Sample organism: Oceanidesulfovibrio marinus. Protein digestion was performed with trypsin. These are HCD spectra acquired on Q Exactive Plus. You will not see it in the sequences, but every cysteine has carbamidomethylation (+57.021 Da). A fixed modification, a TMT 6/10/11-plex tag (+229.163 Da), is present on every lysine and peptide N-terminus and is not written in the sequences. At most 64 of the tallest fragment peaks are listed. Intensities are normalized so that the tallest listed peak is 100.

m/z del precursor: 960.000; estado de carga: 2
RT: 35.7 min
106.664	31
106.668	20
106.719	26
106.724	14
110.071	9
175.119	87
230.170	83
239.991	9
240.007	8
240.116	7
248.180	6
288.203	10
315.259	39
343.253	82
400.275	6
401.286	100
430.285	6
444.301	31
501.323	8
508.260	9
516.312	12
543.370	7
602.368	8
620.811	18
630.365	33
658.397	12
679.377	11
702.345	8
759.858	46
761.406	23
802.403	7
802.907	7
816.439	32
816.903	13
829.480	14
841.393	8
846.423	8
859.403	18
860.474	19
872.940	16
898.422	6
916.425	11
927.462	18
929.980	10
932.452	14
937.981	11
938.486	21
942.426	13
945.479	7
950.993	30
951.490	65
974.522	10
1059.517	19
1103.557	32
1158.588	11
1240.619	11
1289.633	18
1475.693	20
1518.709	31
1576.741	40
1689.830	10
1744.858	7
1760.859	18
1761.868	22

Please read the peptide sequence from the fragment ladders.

Precursor at m/z 960.000 and 2+, hence neutral mass 1917.985 Da.

In the y series, reading runs from the C-terminus and begins at water plus a proton (19.018):
y1 175.119: +156.101 = R
y2 288.203: +113.084 = L/I
y3 401.286: +113.083 = L/I
y4 516.312: +115.026 = D
y5 679.377: +163.065 = Y
y6 816.439: +137.062 = H
y7 945.479: +129.040 = E
y8 1059.517: +114.038 = N
y9 1158.588: +99.071 = V
y10 1289.633: +131.045 = M
y? 1475.693: +186.060 = a gap, perhaps W, or A + D, or E + G
y? 1576.741: +101.048 = T
Interval from the last y ion to the full peptide (MH+): 342.25 = L/I with the terminal +229.16

The b series goes from the N-terminus, and its starting value is a proton (1.007):
b1 343.253: +342.246 = L/I with the terminal +229.16
b2 444.301: +101.048 = T
b3 501.323: +57.022 = G
b4 630.365: +129.042 = E
b5 761.406: +131.041 = M
b6 860.474: +99.068 = V
b7 974.522: +114.048 = N
b8 1103.557: +129.035 = E
b9 1240.619: +137.062 = H
b11 1518.709: +278.090 = a gap, perhaps D + Y, or F + M, or M + M(+15.99)
From the final b ion to the full peptide (MH+, water subtracted): 382.27 = a gap, not read here

Peptide: LTGEMVNEHYDIIR | calculated mass: 1917.982 Da. These steps cannot tell L from I.

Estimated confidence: 99%
What each peak is: immonium H 110.071, y1 175.119, whole tag 230.170, y2 288.203, a1 315.259, b1 343.253, y3 401.286, b2 444.301, b3 501.323, y4 516.312, a4 602.368, b9^2 620.811, b4 630.365, y5 679.377, b10^2 702.345, b11^2 759.858, b5 761.406, y6 816.439, b6 860.474, b13^2 872.940, y7-H2O 927.462, y7 945.479, parent-H2O^2 950.993, parent-NH3^2 951.490, b7 974.522, y8 1059.517, b8 1103.557, y9 1158.588, b9 1240.619, y10 1289.633, y12 1475.693, b11 1518.709, y13 1576.741